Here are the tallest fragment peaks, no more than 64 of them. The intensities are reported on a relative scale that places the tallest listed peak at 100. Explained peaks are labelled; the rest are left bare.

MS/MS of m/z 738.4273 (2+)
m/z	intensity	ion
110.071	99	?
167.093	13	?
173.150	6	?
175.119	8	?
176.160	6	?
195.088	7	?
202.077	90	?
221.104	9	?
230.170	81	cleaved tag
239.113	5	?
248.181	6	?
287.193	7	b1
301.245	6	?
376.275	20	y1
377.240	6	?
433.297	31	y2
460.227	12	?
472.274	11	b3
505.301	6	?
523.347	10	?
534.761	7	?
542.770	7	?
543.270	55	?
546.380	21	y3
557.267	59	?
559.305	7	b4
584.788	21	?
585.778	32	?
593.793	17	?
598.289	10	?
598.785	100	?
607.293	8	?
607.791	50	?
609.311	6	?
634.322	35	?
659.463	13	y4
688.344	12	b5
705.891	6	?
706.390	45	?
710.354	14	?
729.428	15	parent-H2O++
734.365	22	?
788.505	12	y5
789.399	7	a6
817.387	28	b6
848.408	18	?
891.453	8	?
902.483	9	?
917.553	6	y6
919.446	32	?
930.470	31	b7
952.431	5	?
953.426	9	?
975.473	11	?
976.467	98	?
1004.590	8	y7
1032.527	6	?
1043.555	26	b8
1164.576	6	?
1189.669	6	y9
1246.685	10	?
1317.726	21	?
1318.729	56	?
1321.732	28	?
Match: [TMT6plex]-GGQSEEIIGK[TMT6plex] - confident
Calculated monoisotopic mass: 1474.8397 Da
Precursor mass error: +0.2 ppm
Explained intensity: 24%
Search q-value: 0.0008
Order not fixed by the main ion series: G2-Q3

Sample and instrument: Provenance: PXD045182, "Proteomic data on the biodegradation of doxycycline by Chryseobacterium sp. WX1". Source organism: Chryseobacterium sp. P567. Experimental condition: strain: WX1; material: cells; time: 24 h; medium: doxycycline degradation medium. Protease used: trypsin. Instrument = Orbitrap Exploris 480; fragmentation = HCD.